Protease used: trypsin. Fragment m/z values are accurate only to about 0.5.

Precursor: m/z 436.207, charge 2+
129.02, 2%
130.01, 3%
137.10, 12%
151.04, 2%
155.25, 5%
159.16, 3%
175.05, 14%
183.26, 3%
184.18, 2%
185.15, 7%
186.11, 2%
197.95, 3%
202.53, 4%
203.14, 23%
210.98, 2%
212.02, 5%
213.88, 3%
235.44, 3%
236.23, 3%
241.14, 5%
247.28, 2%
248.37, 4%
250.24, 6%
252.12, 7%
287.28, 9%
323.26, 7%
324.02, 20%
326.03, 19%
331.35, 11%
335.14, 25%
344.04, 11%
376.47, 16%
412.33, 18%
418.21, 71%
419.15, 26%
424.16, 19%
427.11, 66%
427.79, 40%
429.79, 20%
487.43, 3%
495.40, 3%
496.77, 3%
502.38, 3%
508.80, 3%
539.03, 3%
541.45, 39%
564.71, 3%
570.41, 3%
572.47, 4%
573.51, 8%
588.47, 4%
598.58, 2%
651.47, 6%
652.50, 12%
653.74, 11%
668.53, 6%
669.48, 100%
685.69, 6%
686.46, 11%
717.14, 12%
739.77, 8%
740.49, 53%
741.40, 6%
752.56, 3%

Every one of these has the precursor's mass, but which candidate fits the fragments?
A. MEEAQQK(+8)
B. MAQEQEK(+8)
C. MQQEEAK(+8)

Option B.

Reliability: almost certain, 99%
Labelled peaks:
137.10 → y1-H2O
155.25 → y1
175.05 → a2
185.15 → b2-H2O
203.14 → b2
331.35 → b3
412.33 → y3
427.11 → prec-H2O++
541.45 → y4
570.41 → b5-H2O
588.47 → b5
651.47 → y5-H2O
652.50 → y5-NH3
669.48 → y5
717.14 → b6
740.49 → y6
741.40 → y6 isotope